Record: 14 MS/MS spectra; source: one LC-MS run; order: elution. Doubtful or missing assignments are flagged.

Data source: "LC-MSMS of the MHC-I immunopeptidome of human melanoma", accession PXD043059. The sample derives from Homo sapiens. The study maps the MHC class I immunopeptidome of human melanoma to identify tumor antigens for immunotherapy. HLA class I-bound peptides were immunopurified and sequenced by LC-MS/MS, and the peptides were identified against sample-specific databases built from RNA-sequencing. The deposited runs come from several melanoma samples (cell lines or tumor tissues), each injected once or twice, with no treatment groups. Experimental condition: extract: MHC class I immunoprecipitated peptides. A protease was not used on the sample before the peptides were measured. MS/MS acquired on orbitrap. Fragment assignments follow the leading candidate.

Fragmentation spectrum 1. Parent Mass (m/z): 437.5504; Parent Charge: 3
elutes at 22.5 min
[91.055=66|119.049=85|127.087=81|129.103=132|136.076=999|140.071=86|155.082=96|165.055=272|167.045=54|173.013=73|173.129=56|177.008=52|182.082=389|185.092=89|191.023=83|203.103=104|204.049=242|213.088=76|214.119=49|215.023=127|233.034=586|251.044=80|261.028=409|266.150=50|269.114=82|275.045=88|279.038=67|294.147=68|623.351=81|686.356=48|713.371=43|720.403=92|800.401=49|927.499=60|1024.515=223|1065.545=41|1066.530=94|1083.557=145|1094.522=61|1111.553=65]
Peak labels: 182.08: y1+; 269.11: y2+; 213.09: b2-H2O+; 1024.52: b9-H2O+; 1111.55: b10-H2O+; 203.10: a2+; 136.08: imm Y
What it could be:
* ETVNKERANSY - 60%
* something else - 40%

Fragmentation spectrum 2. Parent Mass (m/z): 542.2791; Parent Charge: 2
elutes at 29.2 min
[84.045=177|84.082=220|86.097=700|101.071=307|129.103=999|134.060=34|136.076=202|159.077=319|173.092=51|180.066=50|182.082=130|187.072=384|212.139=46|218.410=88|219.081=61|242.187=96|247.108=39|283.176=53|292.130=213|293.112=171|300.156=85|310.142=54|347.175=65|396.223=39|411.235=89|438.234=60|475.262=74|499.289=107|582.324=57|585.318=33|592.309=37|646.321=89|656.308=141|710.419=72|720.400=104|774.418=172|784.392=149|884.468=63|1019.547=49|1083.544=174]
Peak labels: 182.08: y1+; 310.14: y2+; 438.23: y3+; 656.31: y5+; 784.39: y6+; 187.07: b2+; 300.16: b3+; 499.29: b5+; 646.32: b6+; 774.42: b7+; 292.13: y2-H2O+; 293.11: y2-NH3+; 592.31: y5-CH4SO+; 720.40: y6-CH4SO+; 582.32: b6-CH4SO+; 710.42: b7-CH4SO+; 884.47: b8-H2O+; 159.08: a2+; 1083.54: parent+; 219.08: internal AM(+15.99); 242.19: internal LK; 347.18: internal KAM(+15.99); 84.05: imm Q-NH3; 84.08: imm K-NH3; 86.10: imm L/I; 101.07: imm Q; 136.08: imm Y
What it could be:
* DALKAM(+15.99)KQY - 99%
Error: +0.6 ppm
Protein: THO complex subunit 4 (ALYREF, Q86V81)
Residues: 158-166
Order taken from the database: D1-A2

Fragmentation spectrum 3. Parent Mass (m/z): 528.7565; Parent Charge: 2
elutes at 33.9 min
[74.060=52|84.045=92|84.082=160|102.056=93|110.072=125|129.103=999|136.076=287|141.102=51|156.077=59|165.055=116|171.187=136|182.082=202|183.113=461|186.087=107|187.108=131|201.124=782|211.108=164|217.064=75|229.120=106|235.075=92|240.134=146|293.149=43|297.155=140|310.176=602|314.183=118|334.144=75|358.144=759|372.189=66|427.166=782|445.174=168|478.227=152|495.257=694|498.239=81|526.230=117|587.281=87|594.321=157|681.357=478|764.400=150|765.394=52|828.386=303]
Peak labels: 182.08: y1+; 310.18: y2+; 495.26: y4+; 594.32: y5+; 681.36: y6+; 828.39: y7+; 229.12: b2+; 293.15: y2-NH3+; 478.23: y4-NH3+; 211.11: b2-H2O+; 358.14: b3-H2O+; 445.17: b4-H2O+; 102.06: a1+; 201.12: a2+; 186.09: internal GQ; 187.11: internal SV; 217.06: internal M(+15.99)S-H2O; 235.08: internal M(+15.99)S; 314.18: internal GQK; 334.14: internal VM(+15.99)S; 372.19: internal SVGQ; 84.05: imm E-H2O; 84.08: imm K-NH3; 136.08: imm Y
What it could be:
* EVM(+15.99)SVGQKY - 99%
Error: +2.6 ppm
Protein: Pyruvate dehydrogenase phosphatase regulatory subunit, mitochondrial (PDPR, Q8NCN5)
Residues: 692-700
Order taken from the database: E1-V2, G6-Q7

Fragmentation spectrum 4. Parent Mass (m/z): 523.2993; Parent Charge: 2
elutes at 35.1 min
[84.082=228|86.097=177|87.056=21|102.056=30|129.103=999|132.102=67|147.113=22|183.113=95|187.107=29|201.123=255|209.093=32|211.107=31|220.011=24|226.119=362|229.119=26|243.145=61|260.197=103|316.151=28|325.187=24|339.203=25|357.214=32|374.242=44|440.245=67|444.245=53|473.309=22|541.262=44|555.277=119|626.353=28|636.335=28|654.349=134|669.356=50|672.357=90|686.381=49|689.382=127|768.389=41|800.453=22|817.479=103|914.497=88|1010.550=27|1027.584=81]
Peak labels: 132.10: y1+; 260.20: y2+; 374.24: y3+; 473.31: y4+; 689.38: y6+; 817.48: y7+; 229.12: b2+; 357.21: b3+; 672.36: b6+; 914.50: b8+; 800.45: y7-NH3+; 211.11: b2-H2O+; 339.20: b3-H2O+; 555.28: b5-H2O+; 654.35: b6-H2O+; 768.39: b7-H2O+; 102.06: a1+; 201.12: a2+; 243.15: internal NK; 316.15: internal TDV; 444.25: internal VKTD; 84.08: imm K-NH3; 86.10: imm L/I; 87.06: imm N
What it could be:
* EVKTDVNKI - 99%
Error: +2.4 ppm
Order taken from the database: E1-V2, T4-D5

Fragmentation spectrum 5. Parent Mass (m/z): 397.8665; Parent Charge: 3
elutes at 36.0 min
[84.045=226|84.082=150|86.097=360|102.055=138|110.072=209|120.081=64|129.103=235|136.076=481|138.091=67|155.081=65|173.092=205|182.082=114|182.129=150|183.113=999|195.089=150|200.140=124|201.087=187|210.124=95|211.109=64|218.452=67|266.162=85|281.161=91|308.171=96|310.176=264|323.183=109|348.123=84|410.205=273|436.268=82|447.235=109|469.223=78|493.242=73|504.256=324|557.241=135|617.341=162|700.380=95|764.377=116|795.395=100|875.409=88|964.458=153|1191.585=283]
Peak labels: 182.08: y1+; 310.18: y2+; 447.24: y3+; 504.26: y4+; 617.34: y5+; 764.38: y6+; 964.46: y8+; 700.38: y6-CH4SO+; 875.41: y7-H2O+; 210.12: b2-H2O+; 211.11: b2-NH3+; 281.16: b3-H2O+; 410.21: b4-H2O+; 557.24: b5-H2O+; 200.14: a2+; 1191.59: parent+; 173.09: internal AE-CO; 195.09: internal GH; 201.09: internal AE; 266.16: internal HK; 308.17: internal LGH; 323.18: internal GHK; 348.12: internal AEM(+15.99); 436.27: internal LGHK; 84.05: imm E-H2O; 84.08: imm K-NH3; 86.10: imm L/I; 102.06: imm E; 110.07: imm H; 136.08: imm Y
What it could be:
* QVAEM(+15.99)LGHKY - 99%
Error: +1.9 ppm
Protein: WD repeat-containing protein 62 (WDR62, O43379)
Residues: 147-156
Order taken from the database: Q1-V2, A3-E4

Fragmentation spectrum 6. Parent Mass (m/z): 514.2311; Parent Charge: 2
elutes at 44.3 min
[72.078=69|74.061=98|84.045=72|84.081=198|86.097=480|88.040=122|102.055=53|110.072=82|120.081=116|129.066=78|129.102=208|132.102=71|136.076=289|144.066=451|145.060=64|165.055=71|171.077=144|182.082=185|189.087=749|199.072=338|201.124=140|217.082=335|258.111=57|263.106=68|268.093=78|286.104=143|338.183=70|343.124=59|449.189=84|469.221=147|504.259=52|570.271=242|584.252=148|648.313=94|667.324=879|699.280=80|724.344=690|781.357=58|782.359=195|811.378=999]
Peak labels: 182.08: y1+; 338.18: y2+; 469.22: y3+; 570.27: y4+; 667.32: y5+; 724.34: y6+; 811.38: y7+; 217.08: b2+; 199.07: b2-H2O+; 286.10: b3-H2O+; 343.12: b4-H2O+; 88.04: a1+; 189.09: a2+; 145.06: internal SG; 74.06: imm T; 136.08: imm Y
What it could be:
* DTSGPTMRY - 99%
Error: +3.5 ppm
Protein: Nuclear pore complex protein Nup205 (NUP205, Q92621)
Residues: 1075-1083
Order taken from the database: D1-T2

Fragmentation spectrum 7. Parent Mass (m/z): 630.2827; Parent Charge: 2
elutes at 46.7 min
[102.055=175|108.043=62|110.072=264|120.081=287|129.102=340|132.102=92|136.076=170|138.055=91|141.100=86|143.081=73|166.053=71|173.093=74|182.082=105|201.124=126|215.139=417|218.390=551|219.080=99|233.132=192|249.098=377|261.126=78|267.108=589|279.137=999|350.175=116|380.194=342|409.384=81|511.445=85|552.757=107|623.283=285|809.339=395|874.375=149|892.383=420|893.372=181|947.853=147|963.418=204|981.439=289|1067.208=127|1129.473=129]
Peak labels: 132.10: y1+; 279.14: y2+; 350.18: y3+; 267.11: b2+; 380.19: b3+; 623.28: b5+; 809.34: b7+; 981.44: b9+; 215.14: y2-CH4SO+; 261.13: y2-H2O+; 249.10: b2-H2O+; 892.38: b8-H2O+; 893.37: b8-NH3+; 963.42: b9-H2O+; 102.06: a1+; 173.09: internal TA; 219.08: internal AM(+15.99); 110.07: imm H
What it could be:
* EHINEGETAM(+15.99)L - 99%
Error: +0.7 ppm
Protein: Basigin (BSG, P35613)
Residues: 230-240
Order taken from the database: E1-H2, N4-E5, G6-E7

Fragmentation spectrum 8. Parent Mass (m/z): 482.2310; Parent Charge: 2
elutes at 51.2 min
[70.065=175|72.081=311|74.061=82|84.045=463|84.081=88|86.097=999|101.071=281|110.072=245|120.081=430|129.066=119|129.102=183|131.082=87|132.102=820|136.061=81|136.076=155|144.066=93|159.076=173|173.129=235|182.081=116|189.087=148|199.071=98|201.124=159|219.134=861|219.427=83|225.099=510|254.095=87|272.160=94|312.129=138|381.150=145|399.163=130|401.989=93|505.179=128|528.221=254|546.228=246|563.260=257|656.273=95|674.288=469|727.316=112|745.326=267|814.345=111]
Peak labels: 132.10: y1+; 219.13: y2+; 225.10: b2+; 312.13: b3+; 399.16: b4+; 546.23: b5+; 674.29: b6+; 745.33: b7+; 201.12: y2-H2O+; 272.16: y3-H2O+; 381.15: b4-H2O+; 528.22: b5-H2O+; 656.27: b6-H2O+; 727.32: b7-H2O+; 814.35: b8-H2O+; 131.08: internal AS-CO; 159.08: internal AS; 84.05: imm Q-NH3; 86.10: imm L/I; 101.07: imm Q; 110.07: imm H; 120.08: imm F
What it could be:
* SHSSFQASL - 99%
Error: +1.7 ppm
Protein: Transmembrane protein 214 (TMEM214, Q6NUQ4)
Residues: 503-511
Order taken from the database: S1-H2

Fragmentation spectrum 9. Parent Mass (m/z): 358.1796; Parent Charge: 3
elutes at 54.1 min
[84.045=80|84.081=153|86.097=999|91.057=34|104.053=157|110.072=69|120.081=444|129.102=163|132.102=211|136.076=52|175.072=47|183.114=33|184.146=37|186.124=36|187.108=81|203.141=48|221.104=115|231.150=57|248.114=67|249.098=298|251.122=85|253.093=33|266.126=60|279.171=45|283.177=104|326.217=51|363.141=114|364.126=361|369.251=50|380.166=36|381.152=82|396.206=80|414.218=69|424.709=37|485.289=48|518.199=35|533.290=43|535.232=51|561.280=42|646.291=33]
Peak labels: 132.10: y1+; 279.17: y2+; 266.13: b2+; 381.15: b3+; 535.23: b5+; 248.11: b2-H2O+; 249.10: b2-NH3+; 363.14: b3-H2O+; 364.13: b3-NH3+; 518.20: b5-NH3+; 646.29: b6-NH3+; 186.12: internal GK; 253.09: internal HD; 283.18: internal PGK; 414.22: internal PGKM; 84.05: imm Q-NH3; 84.08: imm K-NH3; 86.10: imm L/I; 104.05: imm M; 110.07: imm H; 120.08: imm F
What it could be:
* QHDPGKMFI - 99%
Error: -0.2 ppm
Protein: RNA-binding protein Musashi homolog 2 (MSI2, Q96DH6)
Residues: 17-25
Order taken from the database: Q1-H2, P4-G5, K6-M7

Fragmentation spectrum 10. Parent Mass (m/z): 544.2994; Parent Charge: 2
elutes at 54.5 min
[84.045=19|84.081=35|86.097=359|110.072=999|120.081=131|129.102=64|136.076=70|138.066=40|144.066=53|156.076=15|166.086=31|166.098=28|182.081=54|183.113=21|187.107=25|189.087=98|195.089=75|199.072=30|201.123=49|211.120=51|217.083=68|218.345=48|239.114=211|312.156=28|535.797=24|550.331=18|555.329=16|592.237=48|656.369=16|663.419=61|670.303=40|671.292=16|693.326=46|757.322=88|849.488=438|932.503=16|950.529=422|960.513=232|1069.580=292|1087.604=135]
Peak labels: 182.08: y1+; 550.33: y4+; 663.42: y5+; 849.49: y7+; 950.53: y8+; 239.11: b2+; 211.12: a2+; 84.05: imm E-H2O; 86.10: imm L/I; 110.07: imm H; 136.08: imm Y
What it could be:
* HTGELVRIY - 99%
Error: +1.9 ppm
Protein: Zinc finger protein 106 (ZNF106, Q9H2Y7)
Residues: 1728-1736
Order taken from the database: G3-E4, V6-I8

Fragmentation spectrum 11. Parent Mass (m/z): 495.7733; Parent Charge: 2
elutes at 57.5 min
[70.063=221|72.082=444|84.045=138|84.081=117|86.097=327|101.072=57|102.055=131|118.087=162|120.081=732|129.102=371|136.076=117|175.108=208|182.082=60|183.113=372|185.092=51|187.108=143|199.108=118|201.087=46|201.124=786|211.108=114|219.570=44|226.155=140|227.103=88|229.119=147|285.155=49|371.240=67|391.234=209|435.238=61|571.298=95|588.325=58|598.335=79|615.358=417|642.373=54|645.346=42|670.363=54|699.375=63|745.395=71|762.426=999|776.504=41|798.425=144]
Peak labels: 118.09: y1+; 175.11: y2+; 615.36: y6+; 762.43: y7+; 229.12: b2+; 285.16: y3-H2O+; 598.34: y6-NH3+; 745.40: y7-NH3+; 211.11: b2-H2O+; 571.30: b5-H2O+; 670.36: b6-H2O+; 798.43: b7-H2O+; 102.06: a1+; 201.12: a2+; 72.08: imm V; 84.05: imm E-H2O; 101.07: imm Q; 120.08: imm F
What it could be:
* EVFGRVQGV - 99%
Error: +2.6 ppm
Protein: Acylphosphatase-2 (ACYP2, P14621)
Residues: 13-21
Order taken from the database: E1-V2, G4-Q7

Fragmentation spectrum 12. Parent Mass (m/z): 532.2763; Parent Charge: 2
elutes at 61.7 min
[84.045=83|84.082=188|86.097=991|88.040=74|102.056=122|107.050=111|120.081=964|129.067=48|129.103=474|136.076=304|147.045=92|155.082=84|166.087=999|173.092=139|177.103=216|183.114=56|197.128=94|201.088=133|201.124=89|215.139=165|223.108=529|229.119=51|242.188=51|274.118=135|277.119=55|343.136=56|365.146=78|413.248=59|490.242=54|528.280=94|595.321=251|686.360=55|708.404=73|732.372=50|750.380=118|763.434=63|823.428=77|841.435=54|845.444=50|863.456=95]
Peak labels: 166.09: y1+; 223.11: y2+; 750.38: y7+; 863.46: y8+; 201.09: b2+; 841.44: b8+; 732.37: y7-H2O+; 845.44: y8-H2O+; 595.32: b6-H2O+; 708.40: b7-H2O+; 823.43: b8-H2O+; 102.06: a1+; 173.09: a2+; 201.12: internal LD-CO; 229.12: internal LD; 242.19: internal IK; 413.25: internal IKGN; 84.05: imm E-H2O; 84.08: imm K-NH3; 86.10: imm L/I; 88.04: imm D; 120.08: imm F
What it could be:
* EAIKGNLDGF - 90%
Error: +3.3 ppm
Protein: Synergin gamma (SYNRG, Q9UMZ2)
Residues: 170-179
Order taken from the database: E1-A2, K4-D8

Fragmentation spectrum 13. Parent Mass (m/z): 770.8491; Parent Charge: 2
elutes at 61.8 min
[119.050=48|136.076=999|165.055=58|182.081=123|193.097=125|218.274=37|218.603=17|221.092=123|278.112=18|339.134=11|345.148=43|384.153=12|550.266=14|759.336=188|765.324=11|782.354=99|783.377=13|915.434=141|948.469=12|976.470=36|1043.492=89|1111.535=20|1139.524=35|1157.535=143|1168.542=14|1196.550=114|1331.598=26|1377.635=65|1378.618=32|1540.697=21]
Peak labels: 182.08: y1+; 345.15: y2+; 759.34: y6+; 915.43: y7+; 1043.49: y8+; 1157.54: y9+; 1377.64: y11+; 221.09: b2+; 384.15: b3+; 782.35: b6+; 976.47: b8+; 1139.52: b9+; 1196.55: b10+; 765.32: b6-NH3+; 193.10: a2+; 948.47: a8+; 1111.54: a9+; 278.11: internal YN; 136.08: imm Y
What it could be:
* YGYNQRPPYGYY - 99%
Error: +3.5 ppm
Order taken from the database: none

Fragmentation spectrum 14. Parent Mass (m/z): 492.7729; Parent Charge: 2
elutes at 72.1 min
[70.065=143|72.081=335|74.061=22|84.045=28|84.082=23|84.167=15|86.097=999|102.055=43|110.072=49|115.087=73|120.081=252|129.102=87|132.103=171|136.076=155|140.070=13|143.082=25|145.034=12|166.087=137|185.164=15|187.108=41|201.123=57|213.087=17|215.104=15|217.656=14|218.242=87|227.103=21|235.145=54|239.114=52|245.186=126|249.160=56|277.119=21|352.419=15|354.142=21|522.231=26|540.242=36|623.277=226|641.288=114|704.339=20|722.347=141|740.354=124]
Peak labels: 132.10: y1+; 245.19: y2+; 239.11: b2+; 354.14: b3+; 540.24: b5+; 641.29: b6+; 740.35: b7+; 522.23: b5-H2O+; 623.28: b6-H2O+; 722.35: b7-H2O+; 74.06: a1+; 187.11: internal SV; 201.12: internal VT; 72.08: imm V; 86.10: imm L/I; 110.07: imm H
What it could be:
* THDSVTVLL - 99%
Error: +2.5 ppm
Protein: Uridine diphosphate glucose pyrophosphatase NUDT14 (NUDT14, O95848)
Residues: 39-47
Order taken from the database: T1-H2, S4-V5